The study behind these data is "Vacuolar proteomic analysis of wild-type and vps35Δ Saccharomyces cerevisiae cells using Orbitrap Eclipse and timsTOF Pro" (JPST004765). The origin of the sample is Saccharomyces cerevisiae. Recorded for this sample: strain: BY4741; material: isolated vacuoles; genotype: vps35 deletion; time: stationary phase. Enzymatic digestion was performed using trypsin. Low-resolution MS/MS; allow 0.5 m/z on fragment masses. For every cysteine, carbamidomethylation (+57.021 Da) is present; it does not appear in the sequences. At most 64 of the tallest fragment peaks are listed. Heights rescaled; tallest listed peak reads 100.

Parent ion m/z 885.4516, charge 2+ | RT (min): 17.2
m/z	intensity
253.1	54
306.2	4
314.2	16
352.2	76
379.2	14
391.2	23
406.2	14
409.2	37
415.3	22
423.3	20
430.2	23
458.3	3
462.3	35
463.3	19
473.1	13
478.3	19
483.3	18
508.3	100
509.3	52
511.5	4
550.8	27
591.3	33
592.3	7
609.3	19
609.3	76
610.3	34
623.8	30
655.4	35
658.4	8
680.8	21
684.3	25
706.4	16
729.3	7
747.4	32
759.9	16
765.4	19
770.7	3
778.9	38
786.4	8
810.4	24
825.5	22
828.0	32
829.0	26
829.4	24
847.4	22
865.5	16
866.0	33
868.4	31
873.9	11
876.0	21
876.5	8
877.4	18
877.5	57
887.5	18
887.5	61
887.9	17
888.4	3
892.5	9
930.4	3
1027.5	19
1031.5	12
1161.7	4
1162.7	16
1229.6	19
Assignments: 508.3 b(5); 352.2 b(3); 609.3 b(6); 253.1 b(2); 409.2 b(4); 462.3 y(4); 610.3 b(6)+i; 591.3 b(6)-H2O; 828.0 y(16)^2; 391.2 b(4)-H2O; 847.4 y(8)-NH3; 706.4 b(7); 876.5 precursor-H2O^2; 1161.7 y(11)
Sequence: DHVGVTPLSSLSDSVTR
Reliability: confident, 99%
PTMs: none; Chemical formula: C74H124N22O28; Monoisotopic mass: 1768.8955 Da; Error: -3.9 ppm; Explained intensity: 36%; Bond coverage: 8 of 16; Residues whose order the peaks leave open: L8-D13, S14-R17